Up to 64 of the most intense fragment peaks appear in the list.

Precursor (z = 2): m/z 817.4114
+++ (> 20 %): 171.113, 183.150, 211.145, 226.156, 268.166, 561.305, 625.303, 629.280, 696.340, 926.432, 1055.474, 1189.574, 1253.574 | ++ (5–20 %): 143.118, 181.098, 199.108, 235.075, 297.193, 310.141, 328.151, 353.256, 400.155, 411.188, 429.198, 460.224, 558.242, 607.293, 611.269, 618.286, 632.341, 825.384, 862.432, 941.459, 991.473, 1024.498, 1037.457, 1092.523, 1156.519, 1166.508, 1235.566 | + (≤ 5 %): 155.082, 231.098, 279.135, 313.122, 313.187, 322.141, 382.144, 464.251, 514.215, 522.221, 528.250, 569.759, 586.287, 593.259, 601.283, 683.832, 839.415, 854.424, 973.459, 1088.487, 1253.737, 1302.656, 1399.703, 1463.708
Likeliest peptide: GIPLPTETEAPKSM(ox)F (confidence 99%)
Modifications: oxidation on M14
Monoisotopic mass: 1632.8069 Da
Error: +0.8 ppm
Share of listed intensity explained: 90%
Organism: Caenorhabditis elegans
Neutral mass: 1632.808 Da
Termini: one end was not made by the enzyme
Residues the ladder does not order: G1-I2, M14-F15
Assignments: y2 = 313.122; y3 = 400.155; y4 = 528.250; y5 = 625.303; y6 = 696.340; y7 = 825.384; y8 = 926.432; y9 = 1055.474; y10 = 1156.519; y11 = 1253.574; y12^2 = 683.832; y13 = 1463.708; b2 = 171.113; b3 = 268.166; y3-H2O = 382.144; y4-CH4SO = 464.251; y5-CH4SO = 561.305; y5-H2O = 607.293; y6-CH4SO = 632.341; y8-CH4SO = 862.432; y9-CH4SO = 991.473; y9-H2O = 1037.457; y10-CH4SO = 1092.523; y10-H2O^2 = 569.759; y11-CH4SO = 1189.574; y11-H2O = 1235.566; y11-H2O^2 = 618.286; y12-CH4SO = 1302.656; a2 = 143.118; int. PT-H2O = 181.098; int. IP-CO = 183.150; int. PT = 199.108; int. IP = 211.145; int. PK = 226.156; int. TE = 231.098; int. SM(ox) = 235.075; int. APK = 297.193; int. PTE-H2O = 310.141; int. PKS = 313.187; int. PTE = 328.151; int. PTET = 429.198; int. PKSM(ox) = 460.224; int. PTETE = 558.242; int. PTETEA = 629.280

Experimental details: In terms of species, the sample is from Caenorhabditis elegans. Sample details: strain: syp-4::ha(ie29); gfp::cosa-1(meIs8); genotype: HA-tagged SYP-4, GFP-tagged COSA-1; material: meiotic nuclei from germline; time: young adult (48 hours after L1); medium: peptone-enriched nematode growth medium with E. coli OP50; treatment: bait: anti-HA antibody (SYP-4::HA); extract: anti-HA immunoprecipitation, in-gel digestion. Enzymatic digestion was performed using chymotrypsin.